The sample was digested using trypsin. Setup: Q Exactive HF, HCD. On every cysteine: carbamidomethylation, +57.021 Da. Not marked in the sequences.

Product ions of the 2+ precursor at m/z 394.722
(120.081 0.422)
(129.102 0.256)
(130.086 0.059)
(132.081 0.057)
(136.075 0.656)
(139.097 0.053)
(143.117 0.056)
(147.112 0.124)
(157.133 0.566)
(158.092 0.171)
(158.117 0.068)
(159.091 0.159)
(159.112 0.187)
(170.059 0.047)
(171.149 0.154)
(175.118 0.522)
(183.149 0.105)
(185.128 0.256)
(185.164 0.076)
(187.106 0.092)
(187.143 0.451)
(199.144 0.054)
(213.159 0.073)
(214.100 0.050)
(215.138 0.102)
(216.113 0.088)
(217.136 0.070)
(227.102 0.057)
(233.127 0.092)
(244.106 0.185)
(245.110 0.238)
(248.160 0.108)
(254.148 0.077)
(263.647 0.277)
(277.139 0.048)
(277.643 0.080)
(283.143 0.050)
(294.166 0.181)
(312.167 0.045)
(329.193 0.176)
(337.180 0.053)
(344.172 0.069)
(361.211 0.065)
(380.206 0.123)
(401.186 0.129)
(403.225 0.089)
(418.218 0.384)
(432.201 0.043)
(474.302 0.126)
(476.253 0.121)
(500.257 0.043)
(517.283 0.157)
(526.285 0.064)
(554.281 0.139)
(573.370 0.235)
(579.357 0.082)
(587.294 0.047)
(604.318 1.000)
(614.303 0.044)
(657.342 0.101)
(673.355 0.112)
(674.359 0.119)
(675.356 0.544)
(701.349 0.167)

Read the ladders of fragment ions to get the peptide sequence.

Charge 2+ and m/z 394.722 put the neutral mass of the precursor at 787.429 Da.

In the y series, reading runs from the C-terminus and begins at water plus a proton (19.018):
y1 175.118: +156.100 = R
y3 418.218: +243.100 = possibly D + Q, or E + N, or G + W (order not shown)
y4 517.283: +99.065 = V
y5 604.318: +87.035 = S
y6 675.356: +71.038 = A
Step from the final y ion to the whole peptide (MH+): 113.08 = L/I

What the steps support is LASV{243.100}R; they leave the rest open. Read L as L or I.

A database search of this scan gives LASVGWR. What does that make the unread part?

243.100 = GW (calculated 243.101)
Its calculated mass is 787.434 Da, and the precursor gives 787.429.

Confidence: 98%
Fragment assignments:
| m/z | ion |
|---|---|
| 175.118 | y1 |
| 418.218 | y3 |
| 517.283 | y4 |
| 604.318 | y5 |
| 675.356 | y6 |
| 185.128 | b2 |
| 158.092 | y1-NH3 |
| 344.172 | y2-NH3 |
| 500.257 | y4-NH3 |
| 587.294 | y5-NH3 |
| 657.342 | y6-H2O |
| 254.148 | b3-H2O |
| 157.133 | a2 |
| 159.091 | Imm-W |